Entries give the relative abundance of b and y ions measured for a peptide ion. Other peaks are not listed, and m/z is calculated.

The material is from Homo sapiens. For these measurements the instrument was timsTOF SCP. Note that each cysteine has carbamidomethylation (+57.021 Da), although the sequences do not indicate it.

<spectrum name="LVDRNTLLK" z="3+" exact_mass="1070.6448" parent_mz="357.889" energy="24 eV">
<Mz>260.197 350.193 430.253 479.788 598.331 699.378 744.473 812.462</Mz>
<h>293 800 614 1000 607 914 529 571</h>
<ann>"y(2)" "b(6)++" "y(7)++" "y(8)++" "b(5)" "b(6)" "y(6)" "b(7)"</ann>
</spectrum>

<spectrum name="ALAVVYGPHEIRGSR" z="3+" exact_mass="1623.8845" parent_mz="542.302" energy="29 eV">
<Mz>256.166 319.172 355.234 454.302 476.260 504.770 586.302 588.358 635.836 685.370 720.889</Mz>
<h>418 387 309 430 793 629 848 355 1000 867 641</h>
<ann>"b(3)" "y(3)" "b(4)" "b(5)" "y(8)++" "y(9)++" "y(10)++" "y(5)" "y(11)++" "y(12)++" "y(13)++"</ann>
</spectrum>

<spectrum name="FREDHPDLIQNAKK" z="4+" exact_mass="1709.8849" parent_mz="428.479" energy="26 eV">
<Mz>275.208 346.245 407.761 433.219 449.196 460.288 505.738 548.246 562.280 588.346 685.305 701.430 814.515 897.385</Mz>
<h>316 198 237 90 1000 97 340 311 70 188 237 87 123 172</h>
<ann>"y(2)" "y(3)" "y(7)++" "b(3)" "b(7)++" "y(4)" "b(8)++" "b(4)" "b(9)++" "y(5)" "b(5)" "y(6)" "y(7)" "b(7)"</ann>
</spectrum>

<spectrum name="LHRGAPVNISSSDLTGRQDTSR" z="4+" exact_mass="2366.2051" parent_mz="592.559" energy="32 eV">
<Mz>268.159 316.685 363.199 423.241 479.783 517.273 523.299 535.310 705.334 731.431 761.876 819.407 845.474 920.454</Mz>
<h>53 1000 333 801 936 825 713 357 713 327 825 672 456 263</h>
<ann>"b(5)++" "b(6)++" "y(3)" "b(8)++" "b(9)++" "y(9)++" "b(10)++" "b(5)" "y(13)++" "b(7)" "y(14)++" "y(7)" "b(8)" "y(8)"</ann>
</spectrum>

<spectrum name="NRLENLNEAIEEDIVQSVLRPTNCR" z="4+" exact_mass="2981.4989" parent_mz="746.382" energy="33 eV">
<Mz>271.151 314.164 384.235 427.728 492.249 513.278 527.767 551.793 615.822 627.321 647.293 648.831 665.356 740.405 779.412 843.933 854.448 908.455 964.997 983.490 1054.528 1167.612</Mz>
<h>428 565 393 1000 851 339 863 423 482 262 155 708 506 607 607 256 125 577 667 607 339 113</h>
<ann>"b(2)" "b(5)++" "b(3)" "b(7)++" "b(8)++" "b(4)" "b(9)++" "y(9)++" "y(10)++" "b(5)" "y(5)" "b(11)++" "y(11)++" "b(6)" "y(13)++" "y(14)++" "b(7)" "y(15)++" "y(16)++" "b(8)" "b(9)" "b(10)"</ann>
</spectrum>

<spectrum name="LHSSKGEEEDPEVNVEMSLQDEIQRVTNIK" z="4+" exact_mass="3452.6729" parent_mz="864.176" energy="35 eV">
<Mz>251.150 338.182 475.287 499.233 556.746 605.273 669.794 772.426 776.350 837.946 902.467 952.001 1009.023 1112.485 1171.605</Mz>
<h>628 690 450 938 1000 713 930 504 915 775 922 1000 783 837 806</h>
<ann>"b(2)" "b(3)" "y(4)" "b(9)++" "b(10)++" "b(11)++" "b(12)++" "y(13)++" "b(14)++" "y(14)++" "y(15)++" "y(16)++" "y(17)++" "b(10)" "y(20)++"</ann>
</spectrum>

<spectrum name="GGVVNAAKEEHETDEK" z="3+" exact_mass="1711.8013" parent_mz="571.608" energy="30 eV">
<Mz>214.119 276.155 311.140 313.187 379.669 391.182 427.230 444.191 478.246 492.230 498.267 508.712 546.775 569.304 572.759 608.278 611.297 621.273 643.797 661.820 697.399 700.818 719.334 750.352 758.332 783.855 799.886 826.442 887.374 955.484 1016.417 1144.512 1215.549 1286.586</Mz>
<h>120 380 124 167 136 202 153 157 134 343 146 139 166 178 190 183 416 120 226 230 186 1000 418 815 263 413 179 117 110 87 185 139 47 108</h>
<ann>"b(3)" "y(2)" "y(5)++" "b(4)" "y(6)++" "y(3)" "b(5)" "y(7)++" "b(10)++" "y(4)" "b(6)" "y(8)++" "b(11)++" "b(7)" "y(9)++" "y(10)++" "b(12)++" "y(5)" "y(11)++" "b(13)++" "b(8)" "y(12)++" "b(14)++" "y(13)++" "y(6)" "b(15)++" "y(14)++" "b(9)" "y(7)" "b(10)" "y(8)" "y(9)" "y(10)" "y(11)"</ann>
</spectrum>

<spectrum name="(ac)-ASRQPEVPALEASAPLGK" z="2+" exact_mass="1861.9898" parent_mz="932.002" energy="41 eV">
<Mz>357.188 414.271 485.247 572.340 643.377 810.410 1053.594 1662.917</Mz>
<h>265 344 397 339 164 217 317 1000</h>
<ann>"b(3)" "y(4)" "b(4)" "y(6)" "y(7)" "b(7)" "y(11)" "y(16)"</ann>
</spectrum>

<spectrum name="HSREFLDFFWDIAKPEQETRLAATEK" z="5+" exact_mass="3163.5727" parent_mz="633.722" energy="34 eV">
<Mz>385.701 443.214 445.259 573.809 590.283 638.331 683.322 686.857 740.836 750.904 786.423 797.378 885.421 900.479 1018.553</Mz>
<h>933 885 946 439 838 845 514 729 1000 635 162 135 824 703 561</h>
<ann>"b(6)++" "b(7)++" "y(8)++" "y(10)++" "b(9)++" "y(11)++" "b(10)++" "y(12)++" "b(11)++" "y(13)++" "y(14)++" "b(12)++" "b(7)" "y(16)++" "y(9)"</ann>
</spectrum>